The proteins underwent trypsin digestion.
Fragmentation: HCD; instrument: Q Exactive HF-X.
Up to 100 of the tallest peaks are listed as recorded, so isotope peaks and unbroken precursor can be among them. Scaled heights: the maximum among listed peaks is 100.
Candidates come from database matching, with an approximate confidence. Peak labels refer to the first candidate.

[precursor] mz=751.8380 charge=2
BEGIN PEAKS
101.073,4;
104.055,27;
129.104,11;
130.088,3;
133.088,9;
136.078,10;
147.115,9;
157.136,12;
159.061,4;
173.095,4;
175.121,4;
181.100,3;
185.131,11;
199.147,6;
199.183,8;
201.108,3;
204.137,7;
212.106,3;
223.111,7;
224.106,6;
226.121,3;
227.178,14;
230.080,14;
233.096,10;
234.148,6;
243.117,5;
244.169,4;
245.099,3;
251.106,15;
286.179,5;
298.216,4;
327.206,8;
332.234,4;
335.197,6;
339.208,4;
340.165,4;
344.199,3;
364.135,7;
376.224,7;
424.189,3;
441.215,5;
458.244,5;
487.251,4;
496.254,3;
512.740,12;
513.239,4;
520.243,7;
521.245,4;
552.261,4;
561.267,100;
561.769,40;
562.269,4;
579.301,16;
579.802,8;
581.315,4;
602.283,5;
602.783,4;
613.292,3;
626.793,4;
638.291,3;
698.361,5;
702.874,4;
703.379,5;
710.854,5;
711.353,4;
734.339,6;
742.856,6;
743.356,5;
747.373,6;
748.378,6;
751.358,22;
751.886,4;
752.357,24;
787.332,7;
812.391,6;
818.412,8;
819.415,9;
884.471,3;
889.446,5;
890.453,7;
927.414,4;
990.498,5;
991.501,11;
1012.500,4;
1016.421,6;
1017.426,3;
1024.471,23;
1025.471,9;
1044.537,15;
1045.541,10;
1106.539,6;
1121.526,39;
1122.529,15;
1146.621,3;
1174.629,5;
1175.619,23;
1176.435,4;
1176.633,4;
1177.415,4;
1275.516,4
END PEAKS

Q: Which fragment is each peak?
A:
- 147.12: y1
- 234.15: y2
- 335.20: y3
- 613.29: y5
- 812.39: y7
- 927.41: y8
- 1024.47: y9
- 512.74: y9++
- 1121.53: y10
- 561.27: y10++
- 626.79: y11++
- 251.11: b2
- 129.10: y1-H2O
- 130.09: y1-NH3
- 552.26: y10-H2O++
- 233.10: b2-H2O
- 364.14: b3-H2O
- 223.11: a2
- 101.07: imm(Q)
- 104.06: imm(M)
- 136.08: imm(Y)
- 513.24: y9++ M+1
- 561.77: y10++ M+1
- 562.27: y10++ M+2
- 1025.47: y9 M+1
- 1122.53: y10 M+1

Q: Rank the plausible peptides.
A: YSMPPDAQYDTSK
Certainty: firm
Alternatives: none

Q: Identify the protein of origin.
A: Arginine repressor (argR, A0A2R8A272, Carnobacterium divergens), residues 62 to 74.

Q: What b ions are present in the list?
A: b2.

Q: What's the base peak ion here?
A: Ion y10++ is the peak at m/z 561.267: the last 10 residues (PPDAQYDTSK), charge 2+.

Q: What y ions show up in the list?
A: y1, y2, y3, y5, y7, y8, y9, y10 and y11.